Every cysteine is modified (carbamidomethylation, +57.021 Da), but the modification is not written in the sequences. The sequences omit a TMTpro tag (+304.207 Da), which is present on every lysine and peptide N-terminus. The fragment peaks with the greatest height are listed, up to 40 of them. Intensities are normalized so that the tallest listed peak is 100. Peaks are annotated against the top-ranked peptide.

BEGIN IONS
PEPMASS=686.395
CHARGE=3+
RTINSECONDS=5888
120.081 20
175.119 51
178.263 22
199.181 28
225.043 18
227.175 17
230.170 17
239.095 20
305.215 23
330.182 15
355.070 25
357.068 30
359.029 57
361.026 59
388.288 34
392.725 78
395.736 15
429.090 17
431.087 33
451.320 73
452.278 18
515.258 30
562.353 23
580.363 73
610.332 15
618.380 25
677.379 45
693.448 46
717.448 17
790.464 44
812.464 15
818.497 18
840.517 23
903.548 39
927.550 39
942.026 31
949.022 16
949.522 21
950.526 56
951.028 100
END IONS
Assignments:
mz,ion
175.119,y1 +R
515.258,y4 +PQD
392.725,y6 2+ +LR
812.464,y14 2+
618.380,b3 +EAL
717.448,b4 +V
818.497,b5 +T
942.026,b14 2+
305.215,whole tag
Likeliest peptide: EALVTILNDLRPQDR
Confidence: 99%
Modified residues: only the fixed ones
Chemical formula: C83[13C]7H154N24[15N]2O28
Calculated mass: 2056.1601 Da
Cleavages seen: 7 of 14
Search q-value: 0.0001
Protein: Inter-alpha-trypsin inhibitor heavy chain H5 (Itih5, Q8BJD1)
Protein positions: 316-330
Protein's organism: Mus musculus
Precursor neutral mass: 2056.163 Da

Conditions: The material is from Mus musculus. Sample conditions: material: heart. Digestion enzyme: trypsin. MS instrument: Orbitrap Fusion Lumos | fragmentation: HCD.